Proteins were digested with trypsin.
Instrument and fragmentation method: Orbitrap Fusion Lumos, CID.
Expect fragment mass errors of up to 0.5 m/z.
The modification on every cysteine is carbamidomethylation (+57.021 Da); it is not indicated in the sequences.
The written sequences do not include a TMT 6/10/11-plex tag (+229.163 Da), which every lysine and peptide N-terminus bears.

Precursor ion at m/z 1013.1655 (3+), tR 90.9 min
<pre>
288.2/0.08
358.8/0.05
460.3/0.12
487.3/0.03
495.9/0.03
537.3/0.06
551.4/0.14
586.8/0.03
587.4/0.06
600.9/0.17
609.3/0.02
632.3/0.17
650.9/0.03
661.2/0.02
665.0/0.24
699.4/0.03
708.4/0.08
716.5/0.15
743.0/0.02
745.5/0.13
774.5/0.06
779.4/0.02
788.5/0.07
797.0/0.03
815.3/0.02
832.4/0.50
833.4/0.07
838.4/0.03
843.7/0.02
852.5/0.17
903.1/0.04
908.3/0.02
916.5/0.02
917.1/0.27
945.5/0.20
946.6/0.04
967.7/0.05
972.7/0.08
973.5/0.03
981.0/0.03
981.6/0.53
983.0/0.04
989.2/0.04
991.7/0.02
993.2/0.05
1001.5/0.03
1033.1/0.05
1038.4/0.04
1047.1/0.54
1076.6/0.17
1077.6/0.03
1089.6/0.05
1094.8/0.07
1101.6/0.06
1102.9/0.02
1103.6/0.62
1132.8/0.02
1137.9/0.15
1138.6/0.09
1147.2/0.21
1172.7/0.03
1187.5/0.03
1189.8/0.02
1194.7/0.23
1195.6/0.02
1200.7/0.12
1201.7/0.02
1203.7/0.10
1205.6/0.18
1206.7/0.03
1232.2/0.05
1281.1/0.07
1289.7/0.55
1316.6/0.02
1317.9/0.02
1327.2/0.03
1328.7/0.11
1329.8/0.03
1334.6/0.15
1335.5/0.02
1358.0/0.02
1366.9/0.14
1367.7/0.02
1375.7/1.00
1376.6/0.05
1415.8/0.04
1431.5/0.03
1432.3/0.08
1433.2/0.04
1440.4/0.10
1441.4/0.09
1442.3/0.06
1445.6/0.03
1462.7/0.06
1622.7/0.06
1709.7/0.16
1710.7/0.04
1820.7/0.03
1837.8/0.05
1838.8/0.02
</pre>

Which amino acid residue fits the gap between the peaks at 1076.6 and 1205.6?
The interval measures 129.0 and matches glutamate (E), residue mass 129.0.

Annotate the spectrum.
y2 +IR: 288.2
y4 +GD: 460.3
y6 +GD: 632.3
y7 +L: 745.5
y8 +S: 832.4
y9 +I: 945.5
y10 +M: 1076.6
y11 +E: 1205.6
y12 +E: 1334.6
y13 +Q: 1462.7
y14 +C: 1622.7
y15 +S: 1709.7
y16 +Q: 1837.8
y18++ +QV: 1033.1
b1 +K: 587.4
b2 +E: 716.5
b2++: 358.8
b4++ +PC: 487.3
b5 +Q: 1101.6
b5++: 551.4
b6 +V: 1200.7
b6++: 600.9
b7 +Q: 1328.7
b7++: 665.0
b8 +S: 1415.8
b8++: 708.4
b9++ +C: 788.5
b10++ +Q: 852.5
b11++ +E: 917.1
b12++ +E: 981.6
b13++ +M: 1047.1
b14++ +I: 1103.6
b15++ +S: 1147.2
b16++ +L: 1203.7
b17++ +G: 1232.2
b18++ +D: 1289.7
b20++ +GD: 1375.7
b21++ +I: 1432.3
b2-NH3: 699.4
b12-H2O++: 972.7
b16-H2O++: 1194.7
b20-H2O++: 1366.9
y8 iso1: 833.4
y9 iso1: 946.6
y10 iso1: 1077.6
b6 iso1: 1201.7
y11 iso1: 1206.7
b7 iso1: 1329.8
y12 iso1: 1335.5
y15 iso1: 1710.7
y16 iso1: 1838.8

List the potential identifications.
KEPCQVQSCQEEMISLGDGDIR (confidence 99%)

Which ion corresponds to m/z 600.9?
m/z 600.9, ion b6++, the first 6 residues (KEPCQV), charge 2+.

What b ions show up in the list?
b1, b2, b4, b5, b6, b7, b8, b9, b10, b11, b12, b13, b14, b15, b16, b17, b18, b20 and b21.